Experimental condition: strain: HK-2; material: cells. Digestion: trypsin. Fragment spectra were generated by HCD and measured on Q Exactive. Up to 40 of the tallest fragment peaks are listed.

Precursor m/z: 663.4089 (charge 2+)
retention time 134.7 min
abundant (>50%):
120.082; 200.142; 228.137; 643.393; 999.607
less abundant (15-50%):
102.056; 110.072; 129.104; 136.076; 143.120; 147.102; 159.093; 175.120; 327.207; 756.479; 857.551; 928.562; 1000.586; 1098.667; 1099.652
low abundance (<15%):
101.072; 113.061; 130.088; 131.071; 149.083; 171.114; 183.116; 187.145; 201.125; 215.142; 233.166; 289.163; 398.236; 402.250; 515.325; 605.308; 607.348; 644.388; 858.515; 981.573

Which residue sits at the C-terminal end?
Arginine, i.e. R.

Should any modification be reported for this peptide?
None.

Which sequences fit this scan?
NLVAATLGAILNR
P(correct): 0.99

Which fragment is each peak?
143.12 (int. VA-CO), 171.11 (int. VA), 175.12 (y1+), 187.15 (int. TL-CO), 200.14 (a2+), 215.14 (int. TL), 228.14 (b2+), 289.16 (y2+), 327.21 (b3+), 398.24 (b4+), 402.25 (y3+), 515.33 (y4+), 643.39 (y6+), 756.48 (y7+), 928.56 (y9+), 981.57 (y10-H2O+), 999.61 (y10+), 1098.67 (y11+)